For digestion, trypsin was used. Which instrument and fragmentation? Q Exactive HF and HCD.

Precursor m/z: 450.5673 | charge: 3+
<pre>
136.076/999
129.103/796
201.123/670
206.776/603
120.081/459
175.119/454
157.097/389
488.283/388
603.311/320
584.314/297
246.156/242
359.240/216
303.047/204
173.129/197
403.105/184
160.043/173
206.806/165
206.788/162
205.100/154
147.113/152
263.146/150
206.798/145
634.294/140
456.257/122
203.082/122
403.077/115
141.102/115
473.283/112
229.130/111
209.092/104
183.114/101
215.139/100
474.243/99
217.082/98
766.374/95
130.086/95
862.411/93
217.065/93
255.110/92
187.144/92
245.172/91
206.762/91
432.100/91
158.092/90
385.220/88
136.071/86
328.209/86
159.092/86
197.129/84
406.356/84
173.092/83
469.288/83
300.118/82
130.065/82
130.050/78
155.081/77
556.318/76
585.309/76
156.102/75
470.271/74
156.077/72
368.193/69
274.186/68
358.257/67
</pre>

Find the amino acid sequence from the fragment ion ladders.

Since the precursor at m/z 450.5673 has charge 3+, its neutral mass is 1348.680 Da.

Take water plus a proton (19.018) as the start and read the y series from the C-terminus:
y1 175.119: +156.101 = R
y2 246.156: +71.037 = A
y3 359.240: +113.084 = L/I
y4 488.283: +129.043 = E
y5 603.311: +115.028 = D
y6 766.374: +163.063 = Y
Interval from the last y ion to the full peptide (MH+): 583.31 = a gap (residues unknown)

From the N-terminus, the b series, with one proton (1.007) as its origin:
b(n) 385.220: +384.213 = a gap (residues unknown)
b(n) 456.257: +71.037 = A
b(n) 584.314: +128.057 = Q
b(n) 862.411: +278.097 = a gap consistent with D + Y, or F + M

That gives <gap 384.213>AQYDELAR; these steps do not settle the rest. L is written for L/I.

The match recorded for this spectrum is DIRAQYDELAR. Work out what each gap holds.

DIR accounts for the 384.213 gap (calc. 384.212).
The whole peptide comes to 1348.674 Da, against 1348.680 measured.

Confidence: confident, 99%
Annotation: 175.119: y1, 246.156: y2, 359.240: y3, 488.283: y4, 603.311: y5, 766.374: y6, 385.220: b3, 456.257: b4, 584.314: b5, 862.411: b7, 158.092: y1-NH3, 229.130: y2-NH3, 470.271: y4-H2O, 368.193: b3-NH3, 201.123: a2, 556.318: a5, 469.288: int. IRAQ, 136.076: imm. Y